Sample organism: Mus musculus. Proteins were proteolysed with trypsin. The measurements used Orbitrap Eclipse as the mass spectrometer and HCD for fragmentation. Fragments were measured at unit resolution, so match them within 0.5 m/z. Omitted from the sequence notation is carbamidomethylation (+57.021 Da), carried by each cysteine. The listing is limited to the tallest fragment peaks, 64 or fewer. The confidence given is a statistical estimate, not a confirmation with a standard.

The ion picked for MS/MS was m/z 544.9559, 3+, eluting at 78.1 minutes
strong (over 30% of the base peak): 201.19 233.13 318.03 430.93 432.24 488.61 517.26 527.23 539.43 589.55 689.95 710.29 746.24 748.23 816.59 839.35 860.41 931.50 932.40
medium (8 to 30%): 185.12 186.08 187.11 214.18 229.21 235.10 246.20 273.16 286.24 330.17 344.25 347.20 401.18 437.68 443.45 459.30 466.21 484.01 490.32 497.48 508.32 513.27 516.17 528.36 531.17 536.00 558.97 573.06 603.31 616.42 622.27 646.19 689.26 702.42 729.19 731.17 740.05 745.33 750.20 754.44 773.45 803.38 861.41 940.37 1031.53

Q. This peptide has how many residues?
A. Its length is 14 residues.

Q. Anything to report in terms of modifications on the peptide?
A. No, nothing to report.

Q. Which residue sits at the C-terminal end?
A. Arginine (R)

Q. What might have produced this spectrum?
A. MREWGAEALTSLIR
Match probability: 99%

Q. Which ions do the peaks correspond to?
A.
mz,ion
201.19,y3 2+
401.18,y3
430.93,b7 2+
466.21,b8 2+
488.61,y4
516.17,y10 2+
539.43,p-H2O 3+
589.55,y5
603.31,b4
702.42,y6
773.45,y7
860.41,b7
861.41,b7 iso1
931.50,b8

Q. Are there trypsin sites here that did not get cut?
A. Number missed: 1, directly after R2.